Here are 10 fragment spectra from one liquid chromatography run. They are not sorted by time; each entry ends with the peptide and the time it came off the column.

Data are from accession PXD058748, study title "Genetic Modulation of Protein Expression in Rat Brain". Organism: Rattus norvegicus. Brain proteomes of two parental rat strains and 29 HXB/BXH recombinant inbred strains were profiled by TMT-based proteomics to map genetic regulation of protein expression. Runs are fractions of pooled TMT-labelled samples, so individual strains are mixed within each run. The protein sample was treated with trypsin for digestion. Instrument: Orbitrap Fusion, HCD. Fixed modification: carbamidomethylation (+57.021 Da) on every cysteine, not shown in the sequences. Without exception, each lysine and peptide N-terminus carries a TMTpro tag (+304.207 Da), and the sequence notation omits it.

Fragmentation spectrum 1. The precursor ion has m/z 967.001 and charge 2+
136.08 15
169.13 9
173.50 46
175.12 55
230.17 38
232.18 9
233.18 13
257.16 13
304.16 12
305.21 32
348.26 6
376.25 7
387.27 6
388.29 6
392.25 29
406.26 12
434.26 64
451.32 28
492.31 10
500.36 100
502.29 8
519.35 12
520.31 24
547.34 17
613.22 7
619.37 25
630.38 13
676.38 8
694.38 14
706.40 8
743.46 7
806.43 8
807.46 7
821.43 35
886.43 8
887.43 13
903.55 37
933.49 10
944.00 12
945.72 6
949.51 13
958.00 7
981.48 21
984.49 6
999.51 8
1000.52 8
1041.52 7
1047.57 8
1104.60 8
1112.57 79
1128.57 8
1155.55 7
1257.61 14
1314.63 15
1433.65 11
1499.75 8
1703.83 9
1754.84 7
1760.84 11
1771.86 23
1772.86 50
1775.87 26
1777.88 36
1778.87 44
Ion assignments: imm(Y) 136.08, y(1) 175.12, y(2)-NH3 257.16, intact tag 305.21, y(3) 387.27, b(1) 392.25, a(2) 492.31, y(4) 500.36, b(2)-H2O 502.29, b(2) 520.31, b(3) 619.37, b(4) 706.40, b(5) 821.43, y(8) 949.51, parent-H2O(2+) 958.00, b(6) 984.49, b(7) 1041.52, y(9) 1112.57, b(8) 1155.55, y(11) 1314.63, b(10) 1433.65
Putative IDs:
1) SQVSDYGNYDIIVR (high, 99%)
RT (min): 56.0

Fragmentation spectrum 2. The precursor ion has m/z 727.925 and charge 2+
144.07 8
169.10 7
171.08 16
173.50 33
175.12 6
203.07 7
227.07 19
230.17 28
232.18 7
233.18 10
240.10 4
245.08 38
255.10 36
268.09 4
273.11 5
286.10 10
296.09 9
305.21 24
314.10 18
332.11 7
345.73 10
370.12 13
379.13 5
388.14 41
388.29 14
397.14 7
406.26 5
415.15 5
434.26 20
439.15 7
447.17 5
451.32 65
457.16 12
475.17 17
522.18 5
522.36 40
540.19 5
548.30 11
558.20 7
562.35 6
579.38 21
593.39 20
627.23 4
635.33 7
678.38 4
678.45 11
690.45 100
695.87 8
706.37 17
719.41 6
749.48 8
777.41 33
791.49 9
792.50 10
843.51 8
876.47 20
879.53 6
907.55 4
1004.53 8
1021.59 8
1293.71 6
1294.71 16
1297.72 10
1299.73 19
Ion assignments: intact tag 305.21, a(1) 406.26, b(1) 434.26, y(1) 451.32, b(2) 548.30, y(2)-NH3 562.35, y(2) 579.38, b(3) 635.33, a(4) 678.38, y(3) 678.45, b(4) 706.37, parent-NH3(2+) 719.41, y(4) 749.48, b(5) 777.41, b(6) 876.47, y(6) 907.55, b(7) 1004.53, y(7) 1021.59
Putative IDs:
1) ENSAAVQK (high, 99%)
RT (min): 17.8

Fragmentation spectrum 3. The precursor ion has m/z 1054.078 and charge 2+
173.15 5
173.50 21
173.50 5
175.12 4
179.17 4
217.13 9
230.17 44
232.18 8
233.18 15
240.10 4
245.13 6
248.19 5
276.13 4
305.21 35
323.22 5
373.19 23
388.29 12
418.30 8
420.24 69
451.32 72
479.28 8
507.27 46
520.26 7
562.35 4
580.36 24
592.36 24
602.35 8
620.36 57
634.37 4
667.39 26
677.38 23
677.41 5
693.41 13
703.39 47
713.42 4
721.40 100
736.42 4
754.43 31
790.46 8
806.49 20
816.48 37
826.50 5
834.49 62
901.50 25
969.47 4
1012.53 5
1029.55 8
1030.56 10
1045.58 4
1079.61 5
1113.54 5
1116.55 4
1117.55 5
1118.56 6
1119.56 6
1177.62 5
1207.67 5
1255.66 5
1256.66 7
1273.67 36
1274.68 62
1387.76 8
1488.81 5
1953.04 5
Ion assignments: PF-CO internal 217.13, PF internal 245.13, FQ internal 276.13, intact tag 305.21, PFQ internal 373.19, b(1) 420.24, y(1) 451.32, a(2) 479.28, b(2) 507.27, PFQF internal 520.26, y(2)-H2O 562.35, y(2) 580.36, a(3) 592.36, b(3)-H2O 602.35, b(3) 620.36, y(3) 667.39, a(4) 693.41, b(4)-H2O 703.39, b(4) 721.40, y(4)-H2O 736.42, y(4) 754.43, a(5) 806.49, b(5)-H2O 816.48, b(5) 834.49, y(5) 901.50, y(6)-NH3 1012.53, y(6) 1029.55, y(6)+i 1030.56, y(8)-H2O 1255.66, y(8)-H2O+i 1256.66, y(8) 1273.67
Putative IDs:
1) DSLTLPFQFSSEK (high, 99%)
RT (min): 90.3

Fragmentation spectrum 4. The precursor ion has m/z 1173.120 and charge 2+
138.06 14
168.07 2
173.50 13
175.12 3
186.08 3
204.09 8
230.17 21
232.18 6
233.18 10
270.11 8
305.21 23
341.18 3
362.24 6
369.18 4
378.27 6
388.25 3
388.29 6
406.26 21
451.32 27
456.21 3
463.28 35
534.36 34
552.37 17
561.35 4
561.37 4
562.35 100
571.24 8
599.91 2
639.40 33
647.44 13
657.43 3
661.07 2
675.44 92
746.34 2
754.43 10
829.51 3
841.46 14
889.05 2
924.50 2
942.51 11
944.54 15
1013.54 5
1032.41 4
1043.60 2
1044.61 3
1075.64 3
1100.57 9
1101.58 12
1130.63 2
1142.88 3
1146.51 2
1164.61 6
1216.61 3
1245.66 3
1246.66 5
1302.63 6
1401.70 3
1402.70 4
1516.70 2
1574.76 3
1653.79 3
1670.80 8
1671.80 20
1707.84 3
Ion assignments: PGD internal 270.11, intact tag 305.21, PGDV internal 369.18, a(1) 378.27, b(1) 406.26, y(1) 451.32, PGDVS internal 456.21, b(2) 463.28, a(3) 534.36, y(2) 552.37, b(3) 562.35, PGDVSD internal 571.24, y(3) 639.40, a(4) 647.44, b(4)-H2O 657.43, b(4) 675.44, y(4) 754.43, b(6) 829.51, y(5) 841.46, y(6)-H2O 924.50, y(6) 942.51, b(7) 944.54, y(7) 1013.54, b(8) 1043.60, y(8) 1100.57, y(8)+i 1101.58, b(9) 1130.63, parent-NH3(2+) 1164.61, b(10) 1245.66, y(10) 1302.63, y(11) 1401.70, y(11)+i 1402.70, y(14) 1670.80
Putative IDs:
1) TGVLPGDVSDSATSDSTK (high, 99%)
RT (min): 44.5

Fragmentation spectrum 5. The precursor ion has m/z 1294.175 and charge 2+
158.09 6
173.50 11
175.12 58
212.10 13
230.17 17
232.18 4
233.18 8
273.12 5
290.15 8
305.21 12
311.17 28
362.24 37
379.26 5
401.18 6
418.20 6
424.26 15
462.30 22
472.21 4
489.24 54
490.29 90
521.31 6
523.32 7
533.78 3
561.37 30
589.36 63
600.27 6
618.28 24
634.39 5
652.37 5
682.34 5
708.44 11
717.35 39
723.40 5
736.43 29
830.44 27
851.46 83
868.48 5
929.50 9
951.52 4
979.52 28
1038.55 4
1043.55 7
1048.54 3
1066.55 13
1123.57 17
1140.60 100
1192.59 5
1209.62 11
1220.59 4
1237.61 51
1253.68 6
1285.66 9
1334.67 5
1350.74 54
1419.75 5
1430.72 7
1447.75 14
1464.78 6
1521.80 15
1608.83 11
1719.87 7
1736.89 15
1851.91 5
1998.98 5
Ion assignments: y(1)-NH3 158.09, y(1) 175.12, NP internal 212.10, y(2)-NH3 273.12, y(2) 290.15, intact tag 305.21, PNV internal 311.17, b(1) 362.24, y(3)-NH3 401.18, y(3) 418.20, LPNV internal 424.26, a(2) 462.30, y(4)-NH3 472.21, y(4) 489.24, b(2) 490.29, PLPNV internal 521.31, PNVIV internal 523.32, a(3) 561.37, b(3) 589.36, y(5)-H2O 600.27, y(5) 618.28, PLPNVI internal 634.39, PNVIVE internal 652.37, a(4) 708.44, y(6) 717.35, b(4) 736.43, y(7) 830.44, b(5) 851.46, y(8) 929.50, a(6) 951.52, b(6) 979.52, a(7) 1038.55, y(9) 1043.55, b(7)-H2O 1048.54, b(7) 1066.55, b(8) 1123.57, y(10) 1140.60, a(9) 1209.62, b(9)-NH3 1220.59, b(9) 1237.61, y(11) 1253.68, parent-NH3(2+) 1285.66, b(10) 1334.67, y(12) 1350.74, a(11) 1419.75, b(11)-NH3 1430.72, b(11) 1447.75, y(13) 1464.78, y(14) 1521.80, y(15) 1608.83, y(16)-NH3 1719.87, y(16) 1736.89, y(17) 1851.91, y(18) 1998.98
Putative IDs:
1) GQVFDQSGNPLPNVIVEAQDR (high, 99%)
RT (min): 80.2

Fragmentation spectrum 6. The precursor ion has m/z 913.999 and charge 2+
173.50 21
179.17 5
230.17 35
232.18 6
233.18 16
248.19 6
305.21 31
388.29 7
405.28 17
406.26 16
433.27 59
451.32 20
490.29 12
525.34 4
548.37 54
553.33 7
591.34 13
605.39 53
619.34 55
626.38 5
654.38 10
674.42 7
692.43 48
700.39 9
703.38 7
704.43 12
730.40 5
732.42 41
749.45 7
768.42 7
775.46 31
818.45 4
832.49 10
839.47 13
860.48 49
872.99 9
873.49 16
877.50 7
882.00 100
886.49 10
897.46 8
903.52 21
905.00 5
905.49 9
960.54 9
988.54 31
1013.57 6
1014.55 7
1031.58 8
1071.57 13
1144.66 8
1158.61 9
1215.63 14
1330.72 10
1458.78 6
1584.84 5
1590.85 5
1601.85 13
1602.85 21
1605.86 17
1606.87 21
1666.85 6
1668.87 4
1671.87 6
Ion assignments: intact tag 305.21, a(1) 405.28, b(1) 433.27, y(1) 451.32, b(2) 490.29, y(2) 548.37, a(3) 591.34, y(3) 605.39, b(3) 619.34, y(4)-H2O 674.42, y(4) 692.43, a(4) 704.43, b(4) 732.42, y(5)-CH4SO 775.46, a(5) 832.49, b(5) 860.48, parent-CH4SO(2+) 882.00, y(6)-CH4SO 903.52, parent-H2O(2+) 905.00, parent-NH3(2+) 905.49, a(6) 960.54, b(6) 988.54, y(7)-CH4SO 1031.58, b(7)-CH4SO 1071.57, y(8)-CH4SO 1144.66, b(8)-CH4SO 1158.61, b(9)-CH4SO 1215.63, y(10)-CH4SO 1330.72
Putative IDs:
1) QGELQQM(+15.99)SGPK (high, 99%)
RT (min): 20.3

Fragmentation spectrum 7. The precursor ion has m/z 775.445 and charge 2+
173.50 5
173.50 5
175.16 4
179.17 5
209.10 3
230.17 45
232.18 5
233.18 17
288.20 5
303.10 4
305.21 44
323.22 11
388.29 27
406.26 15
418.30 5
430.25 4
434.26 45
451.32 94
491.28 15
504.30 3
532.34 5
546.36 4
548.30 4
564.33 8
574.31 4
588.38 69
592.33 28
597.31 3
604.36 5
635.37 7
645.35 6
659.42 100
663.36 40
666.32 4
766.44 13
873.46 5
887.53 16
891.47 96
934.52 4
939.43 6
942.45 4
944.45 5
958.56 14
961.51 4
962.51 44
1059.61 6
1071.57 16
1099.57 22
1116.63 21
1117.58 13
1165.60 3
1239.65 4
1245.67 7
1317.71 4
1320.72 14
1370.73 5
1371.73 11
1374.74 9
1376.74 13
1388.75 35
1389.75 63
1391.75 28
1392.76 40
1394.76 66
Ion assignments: AH internal 209.10, intact tag 305.21, a(1) 406.26, b(1) 434.26, y(1) 451.32, b(2) 491.28, a(3) 564.33, b(3)-H2O 574.31, y(2) 588.38, b(3) 592.33, a(4) 635.37, b(4)-H2O 645.35, y(3) 659.42, b(4) 663.36, parent-H2O(2+) 766.44, b(6)-H2O 873.46, y(5) 887.53, b(6) 891.47, a(7) 934.52, y(6) 958.56, b(7) 962.51, y(7) 1059.61, a(8) 1071.57, b(8) 1099.57, y(8) 1116.63
Putative IDs:
1) EGTALDAHK (high, 99%)
RT (min): 20.3

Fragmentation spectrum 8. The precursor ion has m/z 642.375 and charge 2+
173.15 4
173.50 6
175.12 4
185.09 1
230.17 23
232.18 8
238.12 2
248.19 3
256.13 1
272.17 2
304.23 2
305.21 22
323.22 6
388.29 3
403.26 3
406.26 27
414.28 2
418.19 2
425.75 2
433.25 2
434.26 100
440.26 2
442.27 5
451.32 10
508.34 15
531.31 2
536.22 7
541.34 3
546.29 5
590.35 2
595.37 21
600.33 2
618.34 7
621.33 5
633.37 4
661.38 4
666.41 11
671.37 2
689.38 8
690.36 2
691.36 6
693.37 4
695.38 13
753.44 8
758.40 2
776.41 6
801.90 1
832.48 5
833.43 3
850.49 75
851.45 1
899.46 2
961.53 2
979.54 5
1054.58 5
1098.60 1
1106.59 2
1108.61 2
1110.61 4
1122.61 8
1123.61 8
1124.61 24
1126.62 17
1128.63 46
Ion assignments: PS internal 185.09, PSA-H2O internal 238.12, PSA internal 256.13, intact tag 305.21, a(1) 406.26, y(6)(2+) 425.75, b(1) 434.26, y(1) 451.32, y(2) 508.34, b(2) 531.31, a(3) 590.35, y(3) 595.37, b(3)-H2O 600.33, b(3) 618.34, parent-H2O(2+) 633.37, a(4) 661.38, y(4) 666.41, b(4)-H2O 671.37, b(4) 689.38, y(5) 753.44, b(5)-H2O 758.40, b(5) 776.41, y(6)-H2O 832.48, b(6) 833.43, y(6) 850.49
Putative IDs:
1) EPSASGK (high, 99%)
RT (min): 15.7

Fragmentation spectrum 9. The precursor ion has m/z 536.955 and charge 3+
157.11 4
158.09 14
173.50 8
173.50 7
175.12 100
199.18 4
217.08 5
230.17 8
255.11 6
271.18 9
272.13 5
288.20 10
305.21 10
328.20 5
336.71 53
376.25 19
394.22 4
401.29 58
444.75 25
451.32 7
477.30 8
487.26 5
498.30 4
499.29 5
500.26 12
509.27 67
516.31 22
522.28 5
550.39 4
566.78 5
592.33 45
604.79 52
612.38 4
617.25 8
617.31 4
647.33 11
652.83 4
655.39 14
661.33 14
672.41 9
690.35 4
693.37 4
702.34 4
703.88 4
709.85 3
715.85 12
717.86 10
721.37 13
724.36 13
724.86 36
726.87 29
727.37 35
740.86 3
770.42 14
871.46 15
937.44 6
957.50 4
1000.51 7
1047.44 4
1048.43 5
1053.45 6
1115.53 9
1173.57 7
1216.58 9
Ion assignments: y(1)-H2O 157.11, y(1)-NH3 158.09, y(1) 175.12, TD internal 217.08, y(2)-NH3 271.18, DR internal 272.13, y(2) 288.20, intact tag 305.21, y(5)-NH3(2+) 328.20, y(5)(2+) 336.71, b(1) 376.25, y(6)(2+) 394.22, y(3) 401.29, y(7)(2+) 444.75, b(2) 477.30, y(4)-H2O 498.30, y(4)-NH3 499.29, y(8)-H2O(2+) 500.26, y(8)(2+) 509.27, y(4) 516.31, y(9)(2+) 566.78, b(3) 592.33, b(8)(2+) 604.79, y(10)(2+) 617.31, y(5)-NH3 655.39, b(9)(2+) 661.33, y(5) 672.41, a(4) 693.37, b(4) 721.37, y(6)-NH3 770.42, y(7)-NH3 871.46, b(6) 937.44, y(8)-NH3 1000.51, y(9)-NH3 1115.53, y(10)-NH3 1216.58
Putative IDs:
1) ATDETDRDIIR (high, 99%)
RT (min): 19.8

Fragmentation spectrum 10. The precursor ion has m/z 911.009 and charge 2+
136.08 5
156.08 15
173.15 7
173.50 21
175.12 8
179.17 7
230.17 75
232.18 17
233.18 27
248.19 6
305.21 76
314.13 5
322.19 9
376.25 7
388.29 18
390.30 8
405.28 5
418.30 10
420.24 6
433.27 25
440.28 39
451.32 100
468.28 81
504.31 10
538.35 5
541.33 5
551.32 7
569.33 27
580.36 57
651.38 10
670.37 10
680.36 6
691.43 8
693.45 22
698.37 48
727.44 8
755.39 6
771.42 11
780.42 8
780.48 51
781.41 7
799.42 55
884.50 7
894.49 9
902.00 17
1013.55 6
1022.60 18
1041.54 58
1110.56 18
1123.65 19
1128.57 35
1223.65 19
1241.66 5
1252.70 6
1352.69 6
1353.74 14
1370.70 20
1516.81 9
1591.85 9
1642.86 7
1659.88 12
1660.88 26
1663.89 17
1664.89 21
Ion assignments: imm(Y) 136.08, intact tag 305.21, a(1) 440.28, y(1) 451.32, b(1) 468.28, a(2) 541.33, b(2)-H2O 551.32, b(2) 569.33, y(2) 580.36, a(3) 670.37, b(3)-H2O 680.36, y(3) 693.45, b(3) 698.37, a(4) 771.42, y(4) 780.48, b(4)-H2O 781.41, b(4) 799.42, b(5)-H2O 894.49, parent-H2O(2+) 902.00, a(6) 1013.55, y(6) 1022.60, b(6) 1041.54, b(7)-H2O 1110.56, y(7) 1123.65, b(7) 1128.57, b(8)-H2O 1223.65, b(8) 1241.66, y(8) 1252.70, b(9)-H2O 1352.69, y(9) 1353.74, b(9) 1370.70
Putative IDs:
1) YTETLESIEK (high, 99%)
RT (min): 59.0